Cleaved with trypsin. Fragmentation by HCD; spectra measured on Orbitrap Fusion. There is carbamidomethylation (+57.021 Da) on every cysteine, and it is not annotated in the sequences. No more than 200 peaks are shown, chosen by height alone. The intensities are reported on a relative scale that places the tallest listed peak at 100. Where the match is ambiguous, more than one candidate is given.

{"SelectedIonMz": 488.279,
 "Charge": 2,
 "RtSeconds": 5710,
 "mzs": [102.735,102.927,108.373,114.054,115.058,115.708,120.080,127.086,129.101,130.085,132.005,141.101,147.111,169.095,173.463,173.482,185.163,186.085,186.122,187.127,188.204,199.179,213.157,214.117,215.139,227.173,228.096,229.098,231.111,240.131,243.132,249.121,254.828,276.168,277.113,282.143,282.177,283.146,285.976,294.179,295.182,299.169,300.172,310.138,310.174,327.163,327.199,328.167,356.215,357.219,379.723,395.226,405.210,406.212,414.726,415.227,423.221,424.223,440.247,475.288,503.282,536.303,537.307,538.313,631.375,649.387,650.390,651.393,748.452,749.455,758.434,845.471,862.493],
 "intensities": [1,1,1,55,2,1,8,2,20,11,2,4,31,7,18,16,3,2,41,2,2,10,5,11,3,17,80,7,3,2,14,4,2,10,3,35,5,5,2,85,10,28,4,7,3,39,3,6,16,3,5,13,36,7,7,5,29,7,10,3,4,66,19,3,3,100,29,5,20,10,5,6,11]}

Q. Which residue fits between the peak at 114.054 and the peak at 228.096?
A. Difference 114.042, in line with asparagine (N) (residue mass 114.043).

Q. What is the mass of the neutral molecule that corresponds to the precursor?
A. Using (m/z − 1.00728) × 2, the mass is 974.543 Da.

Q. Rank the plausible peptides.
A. [Acetyl]-ANVLLEFK (prob. 99%)

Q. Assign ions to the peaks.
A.
114.054 → b1
115.058 → b1 isotope
120.080 → imm F
129.101 → y1-H2O
130.085 → y1-NH3
147.111 → y1
185.163 → VL-CO internal
186.122 → NV-CO internal
187.127 → NV-CO internal isotope
199.179 → LL-CO internal
213.157 → VL internal
214.117 → NV internal
215.139 → LE-CO internal
227.173 → LL internal
228.096 → b2
229.098 → b2 isotope
243.132 → LE internal
276.168 → y2-H2O
294.179 → y2
295.182 → y2 isotope
299.169 → a3
300.172 → a3 isotope
310.138 → b3-NH3
327.163 → b3
327.199 → NVL internal
328.167 → b3 isotope
356.215 → LLE internal
357.219 → LLE internal isotope
405.210 → y3-H2O
406.212 → y3-H2O isotope
423.221 → y3
424.223 → y3 isotope
440.247 → b4
503.282 → LLEF internal
536.303 → y4
537.307 → y4 isotope
538.313 → y4 2nd isotope
631.375 → y5-H2O
649.387 → y5
650.390 → y5 isotope
651.393 → y5 2nd isotope
748.452 → y6
749.455 → y6 isotope
845.471 → y7-NH3
862.493 → y7

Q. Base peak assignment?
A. The identity of the m/z 649.387 peak is y5: the last 5 residues (LLEFK), charge 1+.